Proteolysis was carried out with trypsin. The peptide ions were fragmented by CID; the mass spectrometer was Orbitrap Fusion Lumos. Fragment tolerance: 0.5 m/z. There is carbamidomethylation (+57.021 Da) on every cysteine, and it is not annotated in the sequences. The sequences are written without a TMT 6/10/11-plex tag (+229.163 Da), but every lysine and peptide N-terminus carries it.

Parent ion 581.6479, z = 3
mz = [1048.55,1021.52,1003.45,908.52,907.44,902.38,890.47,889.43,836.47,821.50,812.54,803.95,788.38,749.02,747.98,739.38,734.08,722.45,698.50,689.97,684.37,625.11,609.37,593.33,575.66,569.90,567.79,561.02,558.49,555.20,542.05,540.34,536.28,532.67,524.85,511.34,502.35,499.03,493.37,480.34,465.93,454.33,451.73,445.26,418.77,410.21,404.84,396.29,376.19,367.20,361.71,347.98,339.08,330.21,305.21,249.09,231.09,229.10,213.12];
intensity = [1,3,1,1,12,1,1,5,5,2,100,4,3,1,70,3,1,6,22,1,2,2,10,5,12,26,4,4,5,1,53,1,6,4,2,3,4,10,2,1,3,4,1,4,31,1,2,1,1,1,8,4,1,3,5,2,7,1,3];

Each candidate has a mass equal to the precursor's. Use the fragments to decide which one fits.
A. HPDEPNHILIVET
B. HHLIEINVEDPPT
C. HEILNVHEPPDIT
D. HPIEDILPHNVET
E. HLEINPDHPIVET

E, which is HLEINPDHPIVET. The b and y ions that match come to 6 for A, 4 for B, 19 for C, 8 for D and 22 for E.

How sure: secure
Peak identities: [(812.54, "b12(2+)"), (747.98, "b11(2+)"), (542.05, "b12(3+)"), (418.77, "b5(2+)"), (698.50, "b10(2+)"), (907.44, "y8"), (575.66, "p-H2O(3+)"), (609.37, "b3"), (499.03, "b11(3+)"), (361.71, "b4(2+)"), (231.09, "y2-H2O"), (722.45, "b4"), (305.21, "b3(2+)"), (836.47, "b5"), (593.33, "b8(2+)"), (889.43, "y8-H2O"), (445.26, "y8-H2O(2+)"), (454.33, "y8(2+)"), (502.35, "y9-H2O(2+)"), (567.79, "y10(2+)"), (1021.52, "y9"), (511.34, "y9(2+)"), (330.21, "y3-H2O"), (249.09, "y2"), (1048.55, "b7"), (908.52, "y8+i"), (890.47, "y8-H2O+i")]